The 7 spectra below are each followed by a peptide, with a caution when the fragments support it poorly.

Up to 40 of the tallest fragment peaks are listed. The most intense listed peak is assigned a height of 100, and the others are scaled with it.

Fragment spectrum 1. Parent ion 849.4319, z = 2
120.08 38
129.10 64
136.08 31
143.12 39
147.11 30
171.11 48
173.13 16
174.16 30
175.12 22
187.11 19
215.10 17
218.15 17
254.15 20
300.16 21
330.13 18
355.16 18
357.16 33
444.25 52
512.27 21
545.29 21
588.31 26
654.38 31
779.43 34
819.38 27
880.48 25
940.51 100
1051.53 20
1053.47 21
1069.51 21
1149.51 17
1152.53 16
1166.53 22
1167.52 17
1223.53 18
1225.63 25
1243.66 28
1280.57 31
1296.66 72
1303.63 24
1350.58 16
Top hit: GLETPMQPNLATPAEK picked at isotope +1
Conf.: 0.90
Assigned peaks:
147.11  y_1
444.25  y_4
545.29  y_5
940.51  y_9
1296.66  y_12
171.11  b_2
300.16  b_3
129.10  y_1-H2O
1051.53  y_10-NH3
143.12  a_2
357.16  int(PMQ)

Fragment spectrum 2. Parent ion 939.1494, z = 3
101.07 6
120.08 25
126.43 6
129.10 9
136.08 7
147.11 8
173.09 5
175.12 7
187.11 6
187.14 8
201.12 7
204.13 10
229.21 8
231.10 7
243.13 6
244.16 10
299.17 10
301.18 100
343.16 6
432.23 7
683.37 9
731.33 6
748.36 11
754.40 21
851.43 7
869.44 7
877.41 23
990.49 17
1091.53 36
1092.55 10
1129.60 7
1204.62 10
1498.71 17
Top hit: IGQVN[Deamidated]GLAWTEVGGDLLTIETQSMPGK
Conf.: 0.90
Assigned peaks:
147.11  y_1
204.13  y_2
301.18  y_3
432.23  y_4
748.36  y_7
877.41  y_8
990.49  y_9
1091.53  y_10
1204.62  y_11
299.17  b_3
683.37  b_7
754.40  b_8
1498.71  b_15
129.10  y_1-H2O
187.11  y_2-NH3
731.33  y_7-NH3
231.10  int(TE)
243.13  int(IE)
343.16  int(QVN[Deamidated])
101.07  imm(Q)

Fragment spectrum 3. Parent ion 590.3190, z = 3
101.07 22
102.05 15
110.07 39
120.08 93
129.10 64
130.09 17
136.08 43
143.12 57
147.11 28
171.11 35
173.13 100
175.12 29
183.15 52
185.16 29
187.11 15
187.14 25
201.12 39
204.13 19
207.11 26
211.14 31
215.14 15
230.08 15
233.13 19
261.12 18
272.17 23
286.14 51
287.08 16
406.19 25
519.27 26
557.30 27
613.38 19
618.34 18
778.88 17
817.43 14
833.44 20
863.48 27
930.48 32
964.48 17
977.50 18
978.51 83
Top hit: GLDLPIAGTPSQVISDGK picked at isotope +1
Conf.: 0.99
Assigned peaks:
147.11  y_1
204.13  y_2
406.19  y_4
519.27  y_5
618.34  y_6
833.44  y_8
930.48  y_9
171.11  b_2
286.14  b_3
129.10  y_1-H2O
130.09  y_1-NH3
187.11  y_2-NH3
143.12  a_2
101.07  imm(Q)

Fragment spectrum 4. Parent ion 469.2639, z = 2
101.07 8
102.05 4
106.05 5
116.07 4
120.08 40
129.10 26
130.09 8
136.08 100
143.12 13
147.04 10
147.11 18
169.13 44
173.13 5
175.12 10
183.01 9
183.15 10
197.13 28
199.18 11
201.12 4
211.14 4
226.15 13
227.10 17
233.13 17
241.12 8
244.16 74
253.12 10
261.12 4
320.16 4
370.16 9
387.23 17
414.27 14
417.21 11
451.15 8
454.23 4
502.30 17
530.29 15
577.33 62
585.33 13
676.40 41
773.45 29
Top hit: YPVYGLPK picked at isotope +1
Conf.: 0.99
Assigned peaks:
147.11  y_1
244.16  y_2
414.27  y_4
577.33  y_5
676.40  y_6
773.45  y_7
387.23  y_7++
261.12  b_2
129.10  y_1-H2O
130.09  y_1-NH3
226.15  y_2-H2O
233.13  a_2
169.13  int(PV-CO)
183.15  int(LP-CO)
197.13  int(PV)
211.14  int(LP)
320.16  int(VYG)
417.21  int(PVYG)
530.29  int(PVYGL)
136.08  imm(Y)

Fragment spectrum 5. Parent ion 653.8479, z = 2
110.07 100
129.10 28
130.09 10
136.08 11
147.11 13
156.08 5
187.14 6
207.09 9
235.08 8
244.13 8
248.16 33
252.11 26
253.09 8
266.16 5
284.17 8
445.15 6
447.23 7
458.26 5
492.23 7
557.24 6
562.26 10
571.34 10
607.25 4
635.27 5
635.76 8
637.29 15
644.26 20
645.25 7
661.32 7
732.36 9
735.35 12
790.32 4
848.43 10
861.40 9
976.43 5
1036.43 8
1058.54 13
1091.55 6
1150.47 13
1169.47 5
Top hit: LTDKIKDEDTK picked at isotope +1
Conf.: 0.99
Assigned peaks:
147.11  y_1
248.16  y_2
492.23  y_4
607.25  y_5
735.35  y_6
848.43  y_7
1091.55  y_9
458.26  b_4
571.34  b_5
1058.54  b_9
129.10  y_1-H2O
130.09  y_1-NH3
187.14  a_2

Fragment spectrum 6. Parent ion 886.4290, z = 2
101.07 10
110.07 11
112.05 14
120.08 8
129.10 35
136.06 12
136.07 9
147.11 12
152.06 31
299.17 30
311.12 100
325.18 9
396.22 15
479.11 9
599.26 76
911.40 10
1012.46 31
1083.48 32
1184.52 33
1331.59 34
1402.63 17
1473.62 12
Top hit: LGQAAFTATYN[Deamidated]NAETAK
Conf.: 0.45
Could also be: LGQAAFTATYNN[Deamidated]AETAK [0.45]
The fragments leave the site open.
Assigned peaks for the first candidate:
147.11  y_1
911.40  y_8
1012.46  y_9
1083.48  y_10
1184.52  y_11
1331.59  y_12
1402.63  y_13
299.17  b_3
129.10  y_1-H2O
101.07  imm(Q)
120.08  imm(F)
136.07  imm(Y)

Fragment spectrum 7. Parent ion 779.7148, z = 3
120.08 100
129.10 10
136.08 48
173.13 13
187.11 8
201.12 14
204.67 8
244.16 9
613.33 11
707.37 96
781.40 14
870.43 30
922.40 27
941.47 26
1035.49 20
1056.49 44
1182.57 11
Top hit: ISLDQEVDIFVDAYPQTSFK + a sodium ion in place of a proton (+21.982 Da) (site open)
Conf.: 0.40
Assigned peaks:
707.37  y_6
870.43  y_7
941.47  y_8
1056.49  y_9
201.12  b_2
922.40  b_8
1035.49  b_9
1182.57  b_10
129.10  y_1-H2O
173.13  a_2
120.08  imm(F)
136.08  imm(Y)

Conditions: The sample comes from Vibrio cholerae O1 biovar El Tor str. N16961. Co-immunoprecipitation proteomics to identify proteins binding the small protein VcdP in Vibrio cholerae. Wild-type cells carrying an empty vector control or a SPA-tagged VcdP over-expression plasmid were pulled down with anti-FLAG antibody, in three replicates each. The sample: material: cell lysate immunoprecipitate; genotype: wild type with SPA-tagged vcdP over-expression plasmid; treatment: anti-FLAG pull-down; medium: LB; time: mid-log phase. The protease used was trypsin. Mass spectrometer: Q Exactive Plus. Fragmentation method: HCD.